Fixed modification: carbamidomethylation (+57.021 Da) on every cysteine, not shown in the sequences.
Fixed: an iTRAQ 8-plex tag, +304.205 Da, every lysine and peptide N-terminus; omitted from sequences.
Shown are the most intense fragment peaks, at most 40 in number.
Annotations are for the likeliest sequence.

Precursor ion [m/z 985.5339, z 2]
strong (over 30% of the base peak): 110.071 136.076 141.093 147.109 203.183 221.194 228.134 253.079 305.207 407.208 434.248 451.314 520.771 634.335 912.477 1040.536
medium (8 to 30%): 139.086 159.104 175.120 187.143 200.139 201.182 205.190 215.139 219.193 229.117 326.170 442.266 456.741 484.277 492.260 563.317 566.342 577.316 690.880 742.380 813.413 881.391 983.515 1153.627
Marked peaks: 442.27: b1; 742.38: b4; 813.41: b5; 912.48: b6; 983.52: b7; 1040.54: b8; 520.77: b8^2+; 1153.63: b9; 577.32: b9^2+; 634.34: b10^2+; 690.88: b11^2+; 229.12: y2-H2O; 228.13: int. VAG; 110.07: H immonium
Best candidate: HGQDAVAGINLETIDI (confidence 99%)
Modified residues: only the fixed ones
Share of listed intensity explained: 39%
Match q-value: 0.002
Measured neutral mass: 1969.053 Da
Termini: one end was not made by the enzyme
Order not shown by the fragments: G2-D4, E12-I16

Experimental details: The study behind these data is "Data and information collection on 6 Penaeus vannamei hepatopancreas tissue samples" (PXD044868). The material is from Penaeus vannamei. Conditions of this sample: material: hepatopancreas; treatment: white spot syndrome virus infection; time: 12 h post infection. Digestion protease: trypsin. Instrument for these spectra: Q Exactive HF.